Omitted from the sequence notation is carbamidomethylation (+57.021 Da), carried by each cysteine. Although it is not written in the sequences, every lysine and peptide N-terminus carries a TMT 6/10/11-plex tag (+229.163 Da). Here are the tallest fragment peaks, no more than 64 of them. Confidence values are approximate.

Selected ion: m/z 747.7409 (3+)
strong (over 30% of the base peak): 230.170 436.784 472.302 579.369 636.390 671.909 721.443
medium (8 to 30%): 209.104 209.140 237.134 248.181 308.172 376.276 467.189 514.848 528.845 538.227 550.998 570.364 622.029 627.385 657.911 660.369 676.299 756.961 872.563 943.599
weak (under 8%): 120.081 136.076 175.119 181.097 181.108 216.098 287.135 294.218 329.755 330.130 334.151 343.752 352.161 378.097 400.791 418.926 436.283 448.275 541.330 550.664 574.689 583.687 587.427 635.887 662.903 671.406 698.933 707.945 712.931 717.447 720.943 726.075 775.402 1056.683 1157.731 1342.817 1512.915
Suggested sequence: KVADALTNAVAHVDDM[Oxidation]P, probability 75%; alternatively KVADALTNAVAHVDDMP[Oxidation], probability 10%
Positional isomers that this scan does not fully resolve.
Protein: Hemoglobin subunit alpha (HBA1, P69905)
What each peak is for the first candidate:
181.108	int(AH-CO)
209.104	int(AH)
209.140	int(HV-CO)
216.098	int(TN)
230.170	intact tag
237.134	int(HV)
287.135	int(TNA)
294.218	b1(2+)
308.172	int(VAH)
330.130	int(VDD)
343.752	b2(2+)
352.161	int(HVD)
378.097	int(DDM[Oxidation])
436.784	b4(2+)
467.189	int(HVDD)
472.302	b5(2+)
528.845	b6(2+)
570.364	b7-H2O(2+)
579.369	b7(2+)
587.427	b1
627.385	b8-H2O(2+)
636.390	b8(2+)
662.903	b9-H2O(2+)
671.909	b9(2+)
712.931	b10-NH3(2+)
721.443	b10(2+)
756.961	b11(2+)
872.563	b4
943.599	b5
1056.683	b6
1157.731	b7
1342.817	b9
1512.915	b11

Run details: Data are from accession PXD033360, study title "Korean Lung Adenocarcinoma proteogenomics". The sample was prepared from Homo sapiens. The sample: material: lung tissue; clinical group: never-smoker lung adenocarcinoma without EGFR or ALK alteration; extract: tryptic peptides, high-pH reversed-phase fraction, global proteome; fraction: 10. The proteins underwent trypsin digestion. The mass spectrometer used was Q Exactive, with HCD as the fragmentation method.